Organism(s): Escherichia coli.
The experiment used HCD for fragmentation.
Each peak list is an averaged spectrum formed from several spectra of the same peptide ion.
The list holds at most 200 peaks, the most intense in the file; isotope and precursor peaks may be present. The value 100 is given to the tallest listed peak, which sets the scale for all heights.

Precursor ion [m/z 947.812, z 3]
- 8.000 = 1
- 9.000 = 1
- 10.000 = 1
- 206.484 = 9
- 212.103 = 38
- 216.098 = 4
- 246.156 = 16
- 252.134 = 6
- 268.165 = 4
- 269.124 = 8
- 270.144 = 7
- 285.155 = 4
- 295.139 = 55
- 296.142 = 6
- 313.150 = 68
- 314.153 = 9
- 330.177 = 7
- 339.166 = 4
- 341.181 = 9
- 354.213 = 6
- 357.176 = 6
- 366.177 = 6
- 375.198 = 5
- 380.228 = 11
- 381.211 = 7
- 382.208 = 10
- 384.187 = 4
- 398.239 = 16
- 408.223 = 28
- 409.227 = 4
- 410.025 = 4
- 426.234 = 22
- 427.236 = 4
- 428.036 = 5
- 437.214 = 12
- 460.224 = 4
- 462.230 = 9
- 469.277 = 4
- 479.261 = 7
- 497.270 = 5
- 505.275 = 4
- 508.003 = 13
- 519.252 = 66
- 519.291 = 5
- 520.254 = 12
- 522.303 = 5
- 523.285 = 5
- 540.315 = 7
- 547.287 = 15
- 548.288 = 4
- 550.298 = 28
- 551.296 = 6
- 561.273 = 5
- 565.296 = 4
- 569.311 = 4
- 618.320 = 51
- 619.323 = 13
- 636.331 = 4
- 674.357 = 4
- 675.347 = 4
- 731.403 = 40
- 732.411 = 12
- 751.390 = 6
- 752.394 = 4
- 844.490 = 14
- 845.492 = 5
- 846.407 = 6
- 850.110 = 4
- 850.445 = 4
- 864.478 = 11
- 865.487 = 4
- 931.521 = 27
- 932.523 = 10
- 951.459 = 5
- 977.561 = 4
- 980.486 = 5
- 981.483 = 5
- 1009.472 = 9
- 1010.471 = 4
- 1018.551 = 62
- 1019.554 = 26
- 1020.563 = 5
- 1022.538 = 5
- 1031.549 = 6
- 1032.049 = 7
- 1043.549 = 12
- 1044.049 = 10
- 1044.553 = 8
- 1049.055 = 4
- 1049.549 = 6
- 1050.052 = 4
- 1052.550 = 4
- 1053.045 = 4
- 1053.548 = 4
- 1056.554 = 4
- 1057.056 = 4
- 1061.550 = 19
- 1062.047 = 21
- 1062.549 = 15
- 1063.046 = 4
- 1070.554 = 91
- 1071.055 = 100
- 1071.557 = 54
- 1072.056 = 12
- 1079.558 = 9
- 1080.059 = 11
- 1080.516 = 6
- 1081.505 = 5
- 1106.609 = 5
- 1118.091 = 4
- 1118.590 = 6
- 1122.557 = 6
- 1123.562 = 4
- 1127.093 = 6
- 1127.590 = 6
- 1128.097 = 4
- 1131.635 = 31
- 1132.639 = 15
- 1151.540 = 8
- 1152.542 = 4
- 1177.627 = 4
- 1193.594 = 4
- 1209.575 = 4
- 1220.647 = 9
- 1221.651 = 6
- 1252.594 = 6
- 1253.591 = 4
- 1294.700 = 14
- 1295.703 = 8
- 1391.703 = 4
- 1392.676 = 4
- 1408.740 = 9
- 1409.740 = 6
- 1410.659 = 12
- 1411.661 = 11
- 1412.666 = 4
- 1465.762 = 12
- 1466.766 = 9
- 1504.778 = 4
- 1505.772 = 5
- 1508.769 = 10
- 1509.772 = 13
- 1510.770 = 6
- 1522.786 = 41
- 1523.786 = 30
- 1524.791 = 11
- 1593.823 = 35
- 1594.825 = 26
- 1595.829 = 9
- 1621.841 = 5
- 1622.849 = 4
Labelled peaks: 460.224 (y4), 561.273 (y5 +T), 674.357 (y6 +L), 951.459 (y8 +NY), 1080.516 (y9 +E), 1151.540 (y10 +A), 1252.594 (y11 +T), 1410.659 (y13 +GT), 751.390 (b7), 864.478 (b8 +L), 977.561 (b9 +L), 1106.609 (b10 +E), 980.486 (y18-H2O++), 1122.557 (y21-NH3++), 752.394 (b7 13C), 865.487 (b8 13C), 1081.505 (y9 13C), 1152.542 (y10 13C), 1253.591 (y11 13C), 1411.661 (y13 13C), 1412.666 (y13 13C2)
First choice: LGLHC(+57.02)VALLEN(+0.98)PIGTTAENYLTNGNR (90%)
Modified residues: carbamidomethylation on C5 and deamidation on N11; Calculated mass: 2840.4127 Da; Intensity explained: 7%; Source protein: D-cysteine desulfhydrase (dcyD, P76316); Location: 91-116; Taxon: Escherichia coli; Residues the ladder does not order: L1-A7, N11-I13, G14-T15, N19-Y20, N23-R26